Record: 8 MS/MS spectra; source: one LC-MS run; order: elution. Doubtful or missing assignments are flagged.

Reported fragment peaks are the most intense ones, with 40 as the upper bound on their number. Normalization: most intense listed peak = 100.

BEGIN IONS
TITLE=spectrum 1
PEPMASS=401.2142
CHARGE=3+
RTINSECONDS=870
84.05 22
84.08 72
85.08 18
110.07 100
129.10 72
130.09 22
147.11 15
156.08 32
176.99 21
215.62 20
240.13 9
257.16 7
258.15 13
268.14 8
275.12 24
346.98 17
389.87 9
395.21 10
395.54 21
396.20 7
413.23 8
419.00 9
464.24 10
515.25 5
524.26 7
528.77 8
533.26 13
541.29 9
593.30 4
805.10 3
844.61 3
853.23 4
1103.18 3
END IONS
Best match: QRQQKEEQK, 99%
PTMs: none; Molecular formula: C48H84N18O18; Theoretical neutral mass: 1200.6211 Da; Precursor mass error: -0.3 ppm; Intensity explained: 53%; Protein's organism: Mus musculus; Residues whose order the peaks leave open: Q1-Q3
Explained peaks: 84.05 = imm E-H2O; 84.08 = imm K-NH3; 129.10 = y1-H2O; 130.09 = y1-NH3; 147.11 = y1; 257.16 = y2-H2O; 258.15 = y2-NH3; 268.14 = b2-NH3; 395.21 = y6^2+; 395.54 = parent-NH3^3+; 396.20 = b3-NH3; 413.23 = b3; 464.24 = b7^2+; 515.25 = y4-H2O; 524.26 = b4-NH3; 533.26 = y4; 541.29 = b4

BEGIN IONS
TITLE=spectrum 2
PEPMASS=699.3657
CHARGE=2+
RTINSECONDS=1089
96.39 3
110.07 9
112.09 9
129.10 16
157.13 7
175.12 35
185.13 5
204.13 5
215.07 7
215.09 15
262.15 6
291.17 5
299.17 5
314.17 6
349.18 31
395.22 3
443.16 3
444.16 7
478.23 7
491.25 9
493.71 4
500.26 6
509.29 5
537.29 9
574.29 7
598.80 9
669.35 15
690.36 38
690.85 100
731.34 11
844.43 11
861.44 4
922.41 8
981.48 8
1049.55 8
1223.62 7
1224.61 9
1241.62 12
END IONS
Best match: IANTHLNRESSR, 99%
PTMs: none; Molecular formula: C56H96N22O20; Theoretical neutral mass: 1396.7171 Da; Precursor mass error: -0.2 ppm; Intensity explained: 72%; Protein's organism: Mus musculus; Residues whose order the peaks leave open: I1-A2, T4-H5, L6-R8
Explained peaks: 110.07 = imm H; 112.09 = imm R-NH3; 157.13 = a2; 175.12 = y1; 185.13 = b2; 262.15 = y2; 299.17 = b3; 349.18 = y3; 478.23 = y4; 491.25 = y8-NH3^2+; 509.29 = a5; 537.29 = b5; 598.80 = y10-NH3^2+; 690.36 = parent-H2O^2+; 690.85 = parent-NH3^2+; 731.34 = y6-NH3; 844.43 = y7-NH3; 861.44 = y7; 981.48 = y8-NH3; 1049.55 = b9; 1223.62 = b11

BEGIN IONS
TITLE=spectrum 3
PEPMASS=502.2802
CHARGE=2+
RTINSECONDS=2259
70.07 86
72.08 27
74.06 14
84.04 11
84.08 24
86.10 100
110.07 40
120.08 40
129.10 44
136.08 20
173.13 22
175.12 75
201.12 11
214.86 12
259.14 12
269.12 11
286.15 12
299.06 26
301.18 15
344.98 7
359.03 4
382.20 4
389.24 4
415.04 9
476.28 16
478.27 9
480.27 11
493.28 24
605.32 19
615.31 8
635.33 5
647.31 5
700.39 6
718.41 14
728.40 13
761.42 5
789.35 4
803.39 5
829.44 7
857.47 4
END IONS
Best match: (ac)-SRIESLTR, 99%
PTMs: acetylation on the N-terminus; Molecular formula: C41H74N14O15; Theoretical neutral mass: 1002.5458 Da; Precursor mass error: +0.0 ppm; Intensity explained: 48%; Protein's organism: Mus musculus; Residues whose order the peaks leave open: S1-R2
Explained peaks: 74.06 = imm T; 84.04 = imm E-H2O; 86.10 = imm L/I; 173.13 = int SL-CO; 175.12 = y1; 201.12 = int SL; 259.14 = y2-NH3; 269.12 = b2-NH3; 286.15 = b2; 382.20 = b3-NH3; 476.28 = y4; 493.28 = parent-H2O^2+; 605.32 = y5; 615.31 = b5; 700.39 = y6-H2O; 718.41 = y6; 728.40 = b6; 829.44 = b7

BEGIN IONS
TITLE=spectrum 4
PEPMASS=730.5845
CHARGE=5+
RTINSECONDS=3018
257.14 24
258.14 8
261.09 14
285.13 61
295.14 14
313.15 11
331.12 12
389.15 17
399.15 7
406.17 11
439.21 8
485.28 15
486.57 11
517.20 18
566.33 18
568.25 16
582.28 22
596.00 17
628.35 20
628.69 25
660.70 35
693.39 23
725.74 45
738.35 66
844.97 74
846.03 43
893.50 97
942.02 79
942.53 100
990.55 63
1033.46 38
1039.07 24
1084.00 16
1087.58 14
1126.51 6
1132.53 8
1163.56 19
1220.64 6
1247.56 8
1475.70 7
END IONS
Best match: MEQQPARPPQPSQPPPPPPPMPFRAPTKPPAGPK, 90%
PTMs: none; Molecular formula: C166H258N46O43S2; Theoretical neutral mass: 3647.8857 Da; Precursor mass error: +0.1 ppm; Intensity explained: 68%; Protein's organism: Mus musculus; Residues whose order the peaks leave open: M1-E2, P5-Q10, P11-Q13, P19-K28, P29-K34
Explained peaks: 261.09 = b2; 295.14 = int QPS-H2O; 313.15 = int QPS; 389.15 = b3; 517.20 = b4; 566.33 = y6; 582.28 = b10^2+; 596.00 = y17^3+; 628.35 = y18^3+; 628.69 = y18^3+ 13C; 660.70 = y19^3+; 738.35 = b13^2+; 844.97 = y16^2+; 893.50 = y17^2+; 942.02 = y18^2+; 942.53 = y18^2+ 13C; 990.55 = y19^2+; 1039.07 = y20^2+; 1087.58 = y21^2+; 1163.56 = b10; 1475.70 = b13

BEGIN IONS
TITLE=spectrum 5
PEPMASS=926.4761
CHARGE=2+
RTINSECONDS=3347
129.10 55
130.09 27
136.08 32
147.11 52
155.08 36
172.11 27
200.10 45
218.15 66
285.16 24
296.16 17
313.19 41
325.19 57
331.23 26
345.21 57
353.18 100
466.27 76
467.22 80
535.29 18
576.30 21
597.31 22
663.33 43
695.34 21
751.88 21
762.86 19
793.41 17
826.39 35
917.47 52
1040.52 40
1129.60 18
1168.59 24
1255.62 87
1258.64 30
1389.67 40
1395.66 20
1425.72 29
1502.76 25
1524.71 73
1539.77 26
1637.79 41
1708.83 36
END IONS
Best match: QALNGLSQLTYSSGSPTK, 99%
PTMs: none; Molecular formula: C79H130N22O29; Theoretical neutral mass: 1850.9374 Da; Precursor mass error: +0.1 ppm; Intensity explained: 54%; Protein's organism: Mus musculus; Residues whose order the peaks leave open: Q1-A2, G5-L6, L9-T10, S13-S15, P16-T17
Explained peaks: 129.10 = y1-H2O; 130.09 = y1-NH3; 136.08 = imm Y; 147.11 = y1; 172.11 = a2; 200.10 = b2; 285.16 = int LNG; 296.16 = b3-NH3; 313.19 = b3; 345.21 = y3; 467.22 = b5-NH3; 576.30 = y6; 663.33 = y7; 826.39 = y8; 917.47 = parent-H2O^2+; 1040.52 = y10; 1168.59 = y11; 1255.62 = y12; 1258.64 = b12-H2O; 1425.72 = y14; 1539.77 = y15

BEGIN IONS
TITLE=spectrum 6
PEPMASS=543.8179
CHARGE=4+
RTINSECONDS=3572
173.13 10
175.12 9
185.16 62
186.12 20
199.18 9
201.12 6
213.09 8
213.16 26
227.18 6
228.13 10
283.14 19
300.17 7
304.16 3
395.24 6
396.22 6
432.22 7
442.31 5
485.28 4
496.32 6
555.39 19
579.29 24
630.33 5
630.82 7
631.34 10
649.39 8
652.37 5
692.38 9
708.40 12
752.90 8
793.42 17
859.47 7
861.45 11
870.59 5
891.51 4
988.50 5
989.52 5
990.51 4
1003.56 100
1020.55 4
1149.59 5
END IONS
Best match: KLSLLIGGLQEEELSTSVKK, 90%
PTMs: none; Molecular formula: C96H170N24O32; Theoretical neutral mass: 2171.2413 Da; Precursor mass error: +0.5 ppm; Intensity explained: 13%; Protein's organism: Mus musculus; Residues whose order the peaks leave open: K1-L4, G7-Q10, E13-L14, S15-K20
Explained peaks: 442.31 = b4; 555.39 = b5; 630.33 = y11-H2O^2+; 630.82 = y11-NH3^2+; 649.39 = y6; 752.90 = y14^2+; 891.51 = y8; 1020.55 = y9; 1149.59 = y10

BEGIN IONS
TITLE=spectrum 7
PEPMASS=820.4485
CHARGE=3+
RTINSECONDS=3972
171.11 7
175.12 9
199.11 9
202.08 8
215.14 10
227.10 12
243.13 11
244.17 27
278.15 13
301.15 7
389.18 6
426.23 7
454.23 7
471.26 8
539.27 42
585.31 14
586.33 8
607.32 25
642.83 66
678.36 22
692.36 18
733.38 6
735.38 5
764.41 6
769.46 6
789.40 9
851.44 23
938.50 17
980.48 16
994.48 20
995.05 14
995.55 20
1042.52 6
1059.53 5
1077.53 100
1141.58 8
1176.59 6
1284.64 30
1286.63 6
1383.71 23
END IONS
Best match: GLSNVLFTNCVKDENIKQIVPK, 60%; or another sequence or form, 40%
Explained peaks: 171.11 = b2; 244.17 = y2; 454.23 = b5-NH3; 471.26 = b5; 995.05 = y17^2+; 995.55 = y17^2+ 13C
Likely co-fragmented peptide: LELRKEVEGDDVPESIMLEMK [z=3] - 243.13 = b2; 278.15 = y2; 764.41 = y6; 851.44 = y7; 980.48 = y8; 1077.53 = y9; 1284.64 = b11; 1383.71 = b12

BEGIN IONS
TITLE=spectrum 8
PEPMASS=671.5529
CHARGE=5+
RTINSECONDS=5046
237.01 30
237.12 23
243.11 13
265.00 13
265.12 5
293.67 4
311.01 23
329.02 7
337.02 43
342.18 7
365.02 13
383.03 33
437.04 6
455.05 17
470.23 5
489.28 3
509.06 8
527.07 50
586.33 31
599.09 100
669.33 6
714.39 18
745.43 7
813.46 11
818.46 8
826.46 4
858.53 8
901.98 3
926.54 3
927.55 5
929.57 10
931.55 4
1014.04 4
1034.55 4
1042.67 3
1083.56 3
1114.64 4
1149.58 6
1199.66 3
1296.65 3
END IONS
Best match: TYVEKVANGQYSHLVLLAAFDCIDDTKLVK, 60%; or another sequence or form, 40%
Explained peaks: 237.12 = a2; 265.12 = b2; 818.46 = y7; 901.98 = b16^2+; 931.55 = y8; 1034.55 = y9; 1149.58 = y10; 1296.65 = y11

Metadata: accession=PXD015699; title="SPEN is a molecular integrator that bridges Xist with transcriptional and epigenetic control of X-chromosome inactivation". Sample origin: Mus musculus. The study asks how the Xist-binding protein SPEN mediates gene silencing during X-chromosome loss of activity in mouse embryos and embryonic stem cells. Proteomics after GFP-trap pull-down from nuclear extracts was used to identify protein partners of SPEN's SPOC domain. Sample details: material: nuclear extract; extract: GFP-trap immunoprecipitate. For digestion, trypsin was used. Instrument = Q Exactive HF-X; fragmentation = HCD.